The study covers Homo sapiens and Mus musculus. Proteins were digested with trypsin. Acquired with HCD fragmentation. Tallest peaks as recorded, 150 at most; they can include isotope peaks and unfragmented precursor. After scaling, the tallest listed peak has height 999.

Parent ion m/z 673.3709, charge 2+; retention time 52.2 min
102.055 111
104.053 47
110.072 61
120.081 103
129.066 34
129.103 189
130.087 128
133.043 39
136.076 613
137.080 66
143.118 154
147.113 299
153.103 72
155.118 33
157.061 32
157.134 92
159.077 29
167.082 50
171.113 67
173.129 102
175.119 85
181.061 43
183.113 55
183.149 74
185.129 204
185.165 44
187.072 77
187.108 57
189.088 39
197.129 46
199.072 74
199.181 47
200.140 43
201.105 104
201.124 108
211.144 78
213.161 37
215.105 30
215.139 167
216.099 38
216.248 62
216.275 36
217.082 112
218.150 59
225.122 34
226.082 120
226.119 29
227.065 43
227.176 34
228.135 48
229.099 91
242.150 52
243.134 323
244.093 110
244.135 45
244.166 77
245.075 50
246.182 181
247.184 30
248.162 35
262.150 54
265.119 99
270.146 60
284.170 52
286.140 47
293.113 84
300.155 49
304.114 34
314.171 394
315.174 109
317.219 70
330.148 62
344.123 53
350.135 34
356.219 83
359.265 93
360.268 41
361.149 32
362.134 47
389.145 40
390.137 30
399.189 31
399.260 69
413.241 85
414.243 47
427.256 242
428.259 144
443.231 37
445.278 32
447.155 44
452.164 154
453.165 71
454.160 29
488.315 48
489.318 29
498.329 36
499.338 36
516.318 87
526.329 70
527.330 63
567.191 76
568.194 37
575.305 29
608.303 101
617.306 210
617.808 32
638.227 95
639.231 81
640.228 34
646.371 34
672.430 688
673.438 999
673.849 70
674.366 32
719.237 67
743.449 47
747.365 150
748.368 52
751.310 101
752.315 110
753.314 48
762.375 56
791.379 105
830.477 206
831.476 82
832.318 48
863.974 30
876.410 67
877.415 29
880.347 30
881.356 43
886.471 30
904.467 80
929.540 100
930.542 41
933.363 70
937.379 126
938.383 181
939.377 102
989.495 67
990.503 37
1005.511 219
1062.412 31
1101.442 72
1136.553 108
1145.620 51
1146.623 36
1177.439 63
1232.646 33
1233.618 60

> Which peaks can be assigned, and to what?
147.11 is y1; 246.18 is y2; 317.22 is y3; 445.28 is y4; 516.32 is y5; 743.45 is y7; 830.48 is y8; 929.54 is y9; 1145.62 is y11; 1232.65 is y12; 201.12 is b2; 129.10 is y1-H2O; 130.09 is y1-NH3; 183.11 is b2-H2O; 270.15 is b3-H2O; 399.19 is b4-H2O; 173.13 is a2; 102.06 is E immonium; 247.18 is y2 isotope; 831.48 is y8 isotope; 930.54 is y9 isotope; 1146.62 is y11 isotope

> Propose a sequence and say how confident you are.
LSSEVSNIAQAVK
Reliability: very high

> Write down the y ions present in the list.
y1, y2, y3, y4, y5, y7, y8, y9, y11 and y12.